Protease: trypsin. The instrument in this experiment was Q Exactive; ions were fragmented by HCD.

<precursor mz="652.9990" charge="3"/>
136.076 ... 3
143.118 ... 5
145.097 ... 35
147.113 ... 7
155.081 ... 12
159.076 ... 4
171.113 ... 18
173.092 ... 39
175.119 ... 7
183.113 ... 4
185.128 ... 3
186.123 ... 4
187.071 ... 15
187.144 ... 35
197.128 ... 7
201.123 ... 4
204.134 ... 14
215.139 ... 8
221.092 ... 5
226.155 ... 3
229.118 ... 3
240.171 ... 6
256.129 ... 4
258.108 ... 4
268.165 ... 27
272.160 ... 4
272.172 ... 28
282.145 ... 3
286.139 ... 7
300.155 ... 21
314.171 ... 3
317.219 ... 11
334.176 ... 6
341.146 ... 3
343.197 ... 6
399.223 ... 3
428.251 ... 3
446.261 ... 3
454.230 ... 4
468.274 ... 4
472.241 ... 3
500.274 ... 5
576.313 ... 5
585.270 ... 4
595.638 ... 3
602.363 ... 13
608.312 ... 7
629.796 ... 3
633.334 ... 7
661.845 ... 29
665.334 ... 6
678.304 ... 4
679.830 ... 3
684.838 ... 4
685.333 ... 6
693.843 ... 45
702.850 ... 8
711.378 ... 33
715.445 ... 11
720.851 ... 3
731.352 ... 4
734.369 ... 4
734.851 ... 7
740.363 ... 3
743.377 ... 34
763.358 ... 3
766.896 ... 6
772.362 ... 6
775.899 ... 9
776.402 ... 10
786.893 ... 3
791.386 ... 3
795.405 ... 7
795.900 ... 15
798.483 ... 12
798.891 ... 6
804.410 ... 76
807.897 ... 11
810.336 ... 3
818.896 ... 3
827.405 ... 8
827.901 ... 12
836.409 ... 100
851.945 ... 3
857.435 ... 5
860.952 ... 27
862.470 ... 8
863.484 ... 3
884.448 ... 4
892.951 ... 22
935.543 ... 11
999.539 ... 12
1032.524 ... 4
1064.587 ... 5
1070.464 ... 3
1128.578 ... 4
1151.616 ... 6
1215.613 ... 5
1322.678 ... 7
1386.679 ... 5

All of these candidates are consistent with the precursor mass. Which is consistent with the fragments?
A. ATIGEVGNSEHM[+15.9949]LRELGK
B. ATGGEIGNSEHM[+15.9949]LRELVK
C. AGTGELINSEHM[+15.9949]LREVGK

Final answer: A, ATIGEVGNSEHM[+15.9949]LRELGK. b and y ions matched in the spectrum: 21 for A, 3 for B and 4 for C.

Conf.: very strong
Fragment ions: {"internal IG-CO": 143.118, "a2": 145.097, "y1": 147.113, "b2-H2O": 155.081, "internal GE-CO": 159.076, "internal IG": 171.113, "b2": 173.092, "y2-H2O": 186.123, "internal GE": 187.071, "internal TI-CO": 187.144, "internal TI-H2O": 197.128, "internal EV-CO": 201.123, "y2": 204.134, "internal TI": 215.139, "internal EV": 229.118, "b3-H2O": 268.165, "internal TIG": 272.160, "internal IGE-H2O": 282.145, "internal GEV": 286.139, "internal IGE": 300.155, "y3": 317.219, "b4": 343.197, "internal IGEV": 399.223, "y4-H2O": 428.251, "y4": 446.261, "b5-H2O": 454.230, "y8-CH4SO++": 468.274, "b5": 472.241, "y8++": 500.274, "y10-CH4SO++": 576.313, "y16+++": 595.638, "y5": 602.363, "y10++": 608.312, "y11-CH4SO++": 633.334, "y12-CH4SO++": 661.845, "y11++": 665.334, "y12-H2O++": 684.838, "y12-NH3++": 685.333, "y12++": 693.843, "y13-CH4SO++": 711.378, "y6": 715.445, "y13-H2O++": 734.369, "y13++": 743.377, "y14-CH4SO++": 775.899, "y14-CH4SO++ 13C": 776.402, "y7-CH4SO": 798.483, "y14-H2O++": 798.891, "y15-CH4SO++": 804.410, "y14++": 807.897, "y15-H2O++": 827.405, "y15-NH3++": 827.901, "y15++": 836.409, "y16-CH4SO++": 860.952, "y16++": 892.951, "y8-CH4SO": 935.543, "y8": 999.539, "y9-CH4SO": 1064.587, "y9": 1128.578, "y10-CH4SO": 1151.616, "y10": 1215.613, "y12-CH4SO": 1322.678, "y12": 1386.679}